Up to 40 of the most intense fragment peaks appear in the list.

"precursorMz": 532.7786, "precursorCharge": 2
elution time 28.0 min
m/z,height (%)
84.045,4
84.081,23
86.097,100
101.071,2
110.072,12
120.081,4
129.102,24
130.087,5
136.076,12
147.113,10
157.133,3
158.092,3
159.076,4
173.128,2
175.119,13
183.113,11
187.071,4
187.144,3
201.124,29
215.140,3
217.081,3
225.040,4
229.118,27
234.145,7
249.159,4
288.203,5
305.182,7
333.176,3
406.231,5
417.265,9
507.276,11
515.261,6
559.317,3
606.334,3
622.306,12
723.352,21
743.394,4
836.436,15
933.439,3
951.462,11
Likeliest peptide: IDLTDTTASK
Confidence in the match: secure
Next best: none
Calculated monoisotopic mass: 1063.5397 Da; Error: +2.7 ppm; Explained intensity: 74%; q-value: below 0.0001; Precursor neutral mass: 1063.543 Da; Residues the ladder does not order: none
Labelled peaks:
147.11 y1
234.15 y2
305.18 y3
406.23 y4
507.28 y5
622.31 y6
723.35 y7
836.44 y8
951.46 y9
229.12 b2
129.10 y1-H2O
130.09 y1-NH3
201.12 a2
159.08 int(AS)
187.14 int(LT-CO)
215.14 int(LT)
217.08 int(TD)
84.08 immonium K-NH3
86.10 immonium L/I

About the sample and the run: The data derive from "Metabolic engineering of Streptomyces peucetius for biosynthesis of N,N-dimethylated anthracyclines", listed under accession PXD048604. The sample under study is from Streptomyces peucetius subsp. caesius. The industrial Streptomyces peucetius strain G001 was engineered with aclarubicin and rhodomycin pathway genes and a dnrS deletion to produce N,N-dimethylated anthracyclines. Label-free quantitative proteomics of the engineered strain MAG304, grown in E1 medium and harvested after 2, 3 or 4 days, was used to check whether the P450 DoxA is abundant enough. Peptides were produced with trypsin as the protease. Fragmentation was carried out by HCD, with Q Exactive HF as the instrument.